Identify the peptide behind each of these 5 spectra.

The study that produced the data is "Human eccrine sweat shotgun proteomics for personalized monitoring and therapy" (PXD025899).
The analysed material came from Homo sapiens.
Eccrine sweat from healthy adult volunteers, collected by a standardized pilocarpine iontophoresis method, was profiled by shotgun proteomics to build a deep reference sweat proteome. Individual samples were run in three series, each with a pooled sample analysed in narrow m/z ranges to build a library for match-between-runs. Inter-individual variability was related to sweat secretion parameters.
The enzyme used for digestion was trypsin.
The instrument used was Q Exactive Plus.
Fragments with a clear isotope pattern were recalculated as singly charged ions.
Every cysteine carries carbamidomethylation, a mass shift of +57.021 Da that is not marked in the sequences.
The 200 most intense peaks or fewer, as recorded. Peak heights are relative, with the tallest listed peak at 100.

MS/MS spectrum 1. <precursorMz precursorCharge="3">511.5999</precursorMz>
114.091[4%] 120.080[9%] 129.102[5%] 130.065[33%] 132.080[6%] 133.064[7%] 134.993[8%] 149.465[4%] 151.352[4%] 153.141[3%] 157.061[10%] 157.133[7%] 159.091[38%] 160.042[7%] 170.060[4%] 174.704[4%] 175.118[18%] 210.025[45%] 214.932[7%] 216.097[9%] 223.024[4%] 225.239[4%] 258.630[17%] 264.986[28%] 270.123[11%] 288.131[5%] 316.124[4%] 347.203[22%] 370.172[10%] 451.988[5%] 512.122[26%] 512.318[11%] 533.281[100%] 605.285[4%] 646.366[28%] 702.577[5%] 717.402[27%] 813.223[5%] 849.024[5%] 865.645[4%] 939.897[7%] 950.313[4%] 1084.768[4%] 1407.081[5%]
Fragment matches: y1+ 175.118, y3+ 347.203, y4+ 533.281, y5+ 646.366, y6+ 717.402, b2+ 316.124, y4-NH3++ 258.630, a2+ 288.131, int(SQ) 216.097, Imm-W 159.091
First choice: EWISQATAIWTAR
Est. probability: 0.99
Error: -0.3 ppm
Bonds covered: 6 of 12
Source protein: Carboxypeptidase A4 (CPA4, Q9UI42)
Species: Homo sapiens
Precursor neutral mass: 1531.778 Da
Order not fixed by the main ion series: E1-W2, I3-T7, T11-A12

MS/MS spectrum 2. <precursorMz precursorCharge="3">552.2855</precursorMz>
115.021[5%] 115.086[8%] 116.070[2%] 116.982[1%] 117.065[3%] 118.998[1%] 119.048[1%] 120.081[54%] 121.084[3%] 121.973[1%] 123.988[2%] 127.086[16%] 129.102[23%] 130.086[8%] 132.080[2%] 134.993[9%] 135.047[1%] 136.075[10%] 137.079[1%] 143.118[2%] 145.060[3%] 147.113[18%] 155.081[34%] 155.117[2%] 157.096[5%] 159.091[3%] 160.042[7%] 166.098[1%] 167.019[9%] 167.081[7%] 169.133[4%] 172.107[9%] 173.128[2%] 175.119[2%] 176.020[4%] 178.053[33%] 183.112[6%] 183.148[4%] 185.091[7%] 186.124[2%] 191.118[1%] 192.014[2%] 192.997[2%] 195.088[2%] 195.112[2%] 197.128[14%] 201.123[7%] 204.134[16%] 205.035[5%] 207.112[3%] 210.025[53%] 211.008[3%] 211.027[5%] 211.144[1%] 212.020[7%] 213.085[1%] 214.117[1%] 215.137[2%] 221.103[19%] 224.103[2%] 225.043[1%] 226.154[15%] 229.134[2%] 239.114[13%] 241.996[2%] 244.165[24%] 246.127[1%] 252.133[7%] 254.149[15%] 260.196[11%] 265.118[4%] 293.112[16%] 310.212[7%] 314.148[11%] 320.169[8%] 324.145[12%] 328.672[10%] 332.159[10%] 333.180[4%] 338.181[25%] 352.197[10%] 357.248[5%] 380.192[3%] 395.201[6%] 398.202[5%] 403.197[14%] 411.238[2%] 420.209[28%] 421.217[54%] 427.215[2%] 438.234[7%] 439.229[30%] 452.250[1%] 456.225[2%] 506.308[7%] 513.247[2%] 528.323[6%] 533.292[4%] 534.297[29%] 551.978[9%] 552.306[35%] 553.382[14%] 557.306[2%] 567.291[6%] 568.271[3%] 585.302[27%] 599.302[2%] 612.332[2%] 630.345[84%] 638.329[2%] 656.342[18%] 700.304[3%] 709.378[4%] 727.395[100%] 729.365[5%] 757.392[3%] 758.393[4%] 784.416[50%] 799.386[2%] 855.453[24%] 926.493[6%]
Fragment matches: y1+ 147.113, y2+ 204.134, y3+ 333.180, y4+ 420.209, y5+ 533.292, y6+ 630.345, y7+ 727.395, y8+ 784.416, y9+ 855.453, y10+ 926.493, b2+ 145.060, b5+ 398.202, y1-H2O+ 129.102, y1-NH3+ 130.086, y2-H2O+ 186.124, y6-H2O+ 612.332, b3-H2O+ 224.103, b5-H2O+ 380.192, a2+ 117.065, a3+ 214.117, int(GPP) 252.133, int(PGV) 254.149, int(PSF-H2O) 314.148, int(PSF) 332.159, int(PSFA) 403.197, int(PISE) 427.215, int(PGVPS) 438.234, int(PGVPSF) 585.302, Imm-F 120.081, Imm-F 13C 121.084
First choice: GSPGVPSFAAGPPISEGK
Est. probability: 0.99
Error: -0.9 ppm
Bonds covered: 12 of 17
Source protein: Corneodesmosin (CDSN, Q15517)
Species: Homo sapiens
Precursor neutral mass: 1653.835 Da
Order not fixed by the main ion series: G1-S2, P3-V5, P6-F8

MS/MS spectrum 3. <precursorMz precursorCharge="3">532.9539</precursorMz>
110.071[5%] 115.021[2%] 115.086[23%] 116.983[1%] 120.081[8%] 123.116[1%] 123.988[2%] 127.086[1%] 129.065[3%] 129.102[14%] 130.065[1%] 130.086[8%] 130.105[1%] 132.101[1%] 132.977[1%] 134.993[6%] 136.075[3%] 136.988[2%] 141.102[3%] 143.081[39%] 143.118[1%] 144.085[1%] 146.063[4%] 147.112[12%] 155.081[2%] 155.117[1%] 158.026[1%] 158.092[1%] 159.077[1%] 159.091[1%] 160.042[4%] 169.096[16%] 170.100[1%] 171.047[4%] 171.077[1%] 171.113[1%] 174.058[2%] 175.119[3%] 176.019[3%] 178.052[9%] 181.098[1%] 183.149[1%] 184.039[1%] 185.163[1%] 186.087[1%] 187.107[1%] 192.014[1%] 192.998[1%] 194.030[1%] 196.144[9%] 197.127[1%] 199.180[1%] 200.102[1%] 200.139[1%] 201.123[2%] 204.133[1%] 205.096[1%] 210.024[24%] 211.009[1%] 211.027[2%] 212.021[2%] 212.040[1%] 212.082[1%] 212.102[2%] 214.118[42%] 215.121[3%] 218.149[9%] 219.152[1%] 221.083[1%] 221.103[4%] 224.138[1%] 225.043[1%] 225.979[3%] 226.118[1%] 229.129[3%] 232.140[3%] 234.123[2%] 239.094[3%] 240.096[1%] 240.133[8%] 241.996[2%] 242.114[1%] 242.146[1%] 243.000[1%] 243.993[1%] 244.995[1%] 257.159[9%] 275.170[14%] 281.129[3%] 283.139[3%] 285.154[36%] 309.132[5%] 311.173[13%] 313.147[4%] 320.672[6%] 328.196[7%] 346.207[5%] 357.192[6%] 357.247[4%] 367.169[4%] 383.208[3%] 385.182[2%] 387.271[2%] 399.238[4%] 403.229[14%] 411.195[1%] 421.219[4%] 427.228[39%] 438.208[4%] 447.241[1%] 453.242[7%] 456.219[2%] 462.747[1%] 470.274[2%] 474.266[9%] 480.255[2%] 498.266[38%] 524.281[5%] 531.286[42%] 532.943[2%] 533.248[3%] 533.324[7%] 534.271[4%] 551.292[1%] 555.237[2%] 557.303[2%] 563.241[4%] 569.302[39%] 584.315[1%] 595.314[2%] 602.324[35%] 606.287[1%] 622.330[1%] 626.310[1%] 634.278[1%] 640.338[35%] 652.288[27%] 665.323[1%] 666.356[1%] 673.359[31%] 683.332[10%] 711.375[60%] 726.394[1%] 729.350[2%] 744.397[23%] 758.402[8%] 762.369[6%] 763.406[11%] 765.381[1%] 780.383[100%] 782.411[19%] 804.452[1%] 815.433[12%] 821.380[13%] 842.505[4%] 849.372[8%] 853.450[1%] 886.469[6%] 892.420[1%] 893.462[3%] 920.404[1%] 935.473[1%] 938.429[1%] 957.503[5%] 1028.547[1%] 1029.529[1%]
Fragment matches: y1+ 147.112, y2+ 218.149, y3+ 275.170, y4+ 346.207, y5+ 403.229, y6+ 474.266, y7+ 531.286, y8+ 602.324, y9+ 673.359, y10+ 744.397, y11+ 815.433, y12+ 886.469, y13+ 957.503, y14+ 1028.547, y21++ 763.406, b2+ 143.081, b3+ 214.118, b4+ 285.154, b6+ 427.228, b7+ 498.266, b8+ 569.302, b9+ 640.338, b10+ 711.375, b11+ 782.411, b12+ 853.450, y1-H2O+ 129.102, y1-NH3+ 130.086, y2-H2O+ 200.139, y2-NH3+ 201.123, y3-H2O+ 257.159, y4-H2O+ 328.196, b7-H2O+ 480.255, b8-H2O+ 551.292, b9-H2O+ 622.330, a2+ 115.086, a7+ 470.274, int(AG) 129.065, int(GAG) 186.087, int(AAG) 200.102, y1-H2O+ 13C 130.105, b2+ 13C 144.085, b3+ 13C 215.121, y2+ 13C 219.152
First choice: AAAAAAAAAAAAAAAGAGAGAK
Est. probability: 0.99
Error: +1.2 ppm
Bonds covered: 20 of 21
Source protein: Solute carrier family 12 member 2 (SLC12A2, P55011)
Species: Homo sapiens
Precursor neutral mass: 1595.840 Da
Order not fixed by the main ion series: none

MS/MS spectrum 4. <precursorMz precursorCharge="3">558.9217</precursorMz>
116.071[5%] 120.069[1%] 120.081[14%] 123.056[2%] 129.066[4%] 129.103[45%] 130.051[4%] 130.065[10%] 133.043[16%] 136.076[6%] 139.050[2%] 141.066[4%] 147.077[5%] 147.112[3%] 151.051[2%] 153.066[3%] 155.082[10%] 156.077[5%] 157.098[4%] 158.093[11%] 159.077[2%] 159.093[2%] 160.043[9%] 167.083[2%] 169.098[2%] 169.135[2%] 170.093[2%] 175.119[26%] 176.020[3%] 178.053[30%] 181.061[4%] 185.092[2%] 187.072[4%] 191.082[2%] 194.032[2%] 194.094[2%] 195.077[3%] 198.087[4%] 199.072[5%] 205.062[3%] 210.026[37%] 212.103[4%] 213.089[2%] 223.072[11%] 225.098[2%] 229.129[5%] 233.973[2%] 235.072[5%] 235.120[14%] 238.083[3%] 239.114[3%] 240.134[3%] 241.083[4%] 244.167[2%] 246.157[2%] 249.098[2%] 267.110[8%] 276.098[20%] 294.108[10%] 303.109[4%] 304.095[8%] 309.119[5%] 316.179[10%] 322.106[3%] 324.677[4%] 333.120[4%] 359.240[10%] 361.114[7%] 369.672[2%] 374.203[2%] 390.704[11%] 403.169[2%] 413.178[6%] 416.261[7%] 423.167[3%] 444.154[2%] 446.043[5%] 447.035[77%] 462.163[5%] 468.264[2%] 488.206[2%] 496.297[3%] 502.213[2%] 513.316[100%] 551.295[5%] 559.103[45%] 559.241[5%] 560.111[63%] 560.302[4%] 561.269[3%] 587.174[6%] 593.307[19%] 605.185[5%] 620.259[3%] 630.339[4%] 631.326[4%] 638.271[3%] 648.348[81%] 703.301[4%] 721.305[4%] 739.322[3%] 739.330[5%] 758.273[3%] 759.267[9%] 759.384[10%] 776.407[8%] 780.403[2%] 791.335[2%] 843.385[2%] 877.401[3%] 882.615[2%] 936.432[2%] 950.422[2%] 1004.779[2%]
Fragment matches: y1+ 175.119, y4+ 551.295, y5+ 648.348, y5++ 324.677, y6+ 776.407, y7+ 936.432, b2+ 235.120, b6+ 638.271, b7+ 739.322, y1-NH3+ 158.093, y5-H2O+ 630.339, y5-NH3+ 631.326, y6-NH3+ 759.384, b3-H2O+ 316.179, b6-H2O+ 620.259, b7-H2O+ 721.305, Imm-F 120.081, Imm-C(cam) 133.043
First choice: HPVCSGTCQPTQFR
Est. probability: 0.99
Error: +1.8 ppm
Bonds covered: 7 of 13
Source protein: Kunitz-type protease inhibitor 1 (SPINT1, O43278)
Species: Homo sapiens
Precursor neutral mass: 1673.743 Da
Order not fixed by the main ion series: H1-P2, V3-G6, T11-F13

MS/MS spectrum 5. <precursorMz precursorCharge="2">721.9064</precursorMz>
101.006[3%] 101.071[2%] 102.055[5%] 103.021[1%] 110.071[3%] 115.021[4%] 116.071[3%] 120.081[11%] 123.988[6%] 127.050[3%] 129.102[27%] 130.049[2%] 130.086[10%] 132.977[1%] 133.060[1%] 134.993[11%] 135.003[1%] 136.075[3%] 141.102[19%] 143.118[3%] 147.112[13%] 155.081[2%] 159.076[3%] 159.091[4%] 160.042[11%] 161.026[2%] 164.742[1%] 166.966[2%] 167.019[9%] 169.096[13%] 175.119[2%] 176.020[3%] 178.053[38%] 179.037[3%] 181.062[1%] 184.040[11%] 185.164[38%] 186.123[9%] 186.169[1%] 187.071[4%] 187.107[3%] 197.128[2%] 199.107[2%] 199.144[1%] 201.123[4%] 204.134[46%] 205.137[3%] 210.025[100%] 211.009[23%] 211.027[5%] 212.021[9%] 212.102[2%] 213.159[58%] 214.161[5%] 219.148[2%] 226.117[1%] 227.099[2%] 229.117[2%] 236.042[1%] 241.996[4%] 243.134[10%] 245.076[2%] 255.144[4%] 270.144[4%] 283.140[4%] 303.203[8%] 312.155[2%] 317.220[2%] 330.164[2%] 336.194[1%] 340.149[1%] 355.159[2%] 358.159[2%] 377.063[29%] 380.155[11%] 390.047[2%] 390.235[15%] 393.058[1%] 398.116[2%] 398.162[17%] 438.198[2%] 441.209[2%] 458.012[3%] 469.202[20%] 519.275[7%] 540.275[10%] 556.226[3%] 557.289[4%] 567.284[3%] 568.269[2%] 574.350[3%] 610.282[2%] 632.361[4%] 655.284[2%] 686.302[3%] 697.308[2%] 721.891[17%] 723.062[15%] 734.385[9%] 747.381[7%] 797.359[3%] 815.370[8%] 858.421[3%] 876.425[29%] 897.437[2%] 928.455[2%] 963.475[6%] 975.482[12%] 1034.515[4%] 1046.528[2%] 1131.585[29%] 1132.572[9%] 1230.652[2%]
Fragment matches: y1+ 147.112, y2+ 204.134, y3+ 317.220, y6+ 574.350, y7+ 734.385, y9+ 963.475, y10+ 1034.515, y11+ 1131.585, y12+ 1230.652, b2+ 213.159, y1-H2O+ 129.102, y1-NH3+ 130.086, y2-H2O+ 186.123, y2-NH3+ 187.107, y11-H2O++ 557.289, a2+ 185.164, int(PAT) 270.144, Imm-Q 101.071, a2+ 13C 186.169, y2+ 13C 205.137, b2+ 13C 214.161
First choice: LVVPATQCGSLIGK
Est. probability: 0.95
Error: +1.4 ppm
Bonds covered: 9 of 13
Source protein: Poly(rC)-binding protein 1 (PCBP1, Q15365)
Species: Homo sapiens
Precursor neutral mass: 1441.798 Da
Order not fixed by the main ion series: L1-V2, T6-Q7, G9-L11